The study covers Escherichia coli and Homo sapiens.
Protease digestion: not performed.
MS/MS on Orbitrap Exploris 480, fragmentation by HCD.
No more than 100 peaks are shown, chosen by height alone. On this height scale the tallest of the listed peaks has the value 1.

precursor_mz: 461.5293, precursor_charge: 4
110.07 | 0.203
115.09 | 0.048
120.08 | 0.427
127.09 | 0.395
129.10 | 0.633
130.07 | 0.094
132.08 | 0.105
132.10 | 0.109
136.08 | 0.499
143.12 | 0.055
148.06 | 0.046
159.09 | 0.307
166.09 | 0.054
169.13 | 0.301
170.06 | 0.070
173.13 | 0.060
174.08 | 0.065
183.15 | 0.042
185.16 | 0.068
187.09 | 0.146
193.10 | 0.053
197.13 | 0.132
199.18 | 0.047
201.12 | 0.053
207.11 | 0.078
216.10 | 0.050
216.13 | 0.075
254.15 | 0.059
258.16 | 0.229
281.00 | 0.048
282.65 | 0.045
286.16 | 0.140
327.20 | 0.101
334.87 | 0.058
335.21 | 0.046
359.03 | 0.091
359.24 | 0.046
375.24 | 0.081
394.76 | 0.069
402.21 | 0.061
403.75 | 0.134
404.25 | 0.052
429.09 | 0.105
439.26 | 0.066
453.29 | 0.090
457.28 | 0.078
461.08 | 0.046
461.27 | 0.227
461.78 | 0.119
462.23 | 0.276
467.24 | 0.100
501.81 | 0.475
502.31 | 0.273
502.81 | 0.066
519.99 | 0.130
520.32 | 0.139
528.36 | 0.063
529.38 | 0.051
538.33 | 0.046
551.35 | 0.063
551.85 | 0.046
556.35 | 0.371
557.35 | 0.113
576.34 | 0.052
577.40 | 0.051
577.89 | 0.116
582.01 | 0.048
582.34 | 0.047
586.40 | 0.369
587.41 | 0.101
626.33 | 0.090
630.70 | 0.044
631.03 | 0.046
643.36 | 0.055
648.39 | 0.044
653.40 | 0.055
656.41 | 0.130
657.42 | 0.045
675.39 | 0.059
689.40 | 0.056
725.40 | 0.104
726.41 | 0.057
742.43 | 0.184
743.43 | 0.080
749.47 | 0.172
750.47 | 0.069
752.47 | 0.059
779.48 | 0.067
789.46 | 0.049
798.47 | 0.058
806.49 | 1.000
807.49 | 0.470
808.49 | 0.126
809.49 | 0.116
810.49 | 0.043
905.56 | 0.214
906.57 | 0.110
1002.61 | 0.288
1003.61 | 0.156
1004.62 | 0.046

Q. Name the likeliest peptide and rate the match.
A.
1) VWGASKLVPVGYGIRKL: 99%

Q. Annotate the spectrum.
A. y1 132.10 | y4 529.38 | y5 586.40 | y6 749.47 | y6^2+ 375.24 | y7 806.49 | y7^2+ 403.75 | y8 905.56 | y8^2+ 453.29 | y9 1002.61 | y9^2+ 501.81 | y9^3+ 334.87 | y10^2+ 551.35 | y15^2+ 779.48 | y15^3+ 519.99 | y16^3+ 582.01 | b2 286.16 | b7 742.43 | y7-17 789.46 | b7-17 725.40 | a2 258.16 | prec-17^4+ 457.28 | VP-28 internal 169.13 | VP internal 197.13 | GAS internal 216.10 | SK internal 216.13 | PVG internal 254.15 | immonium Y 136.08 | immonium W 159.09 | y9^3+ 13C 335.21 | y7^2+ 13C 404.25 | y9^2+ 13C 502.31 | y9^2+ 13C2 502.81 | y15^3+ 13C 520.32 | y10^2+ 13C 551.85 | y5 13C 587.41 | b7-17 13C 726.41 | b7 13C 743.43 | y6 13C 750.47 | y7 13C 807.49 | y7 13C2 808.49 | y7 13C3 809.49 | y8 13C 906.57 | y9 13C 1003.61 | y9 13C2 1004.62

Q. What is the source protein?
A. Elongation factor 1-delta (EEF1D, P29692, Homo sapiens), residues 227 to 243.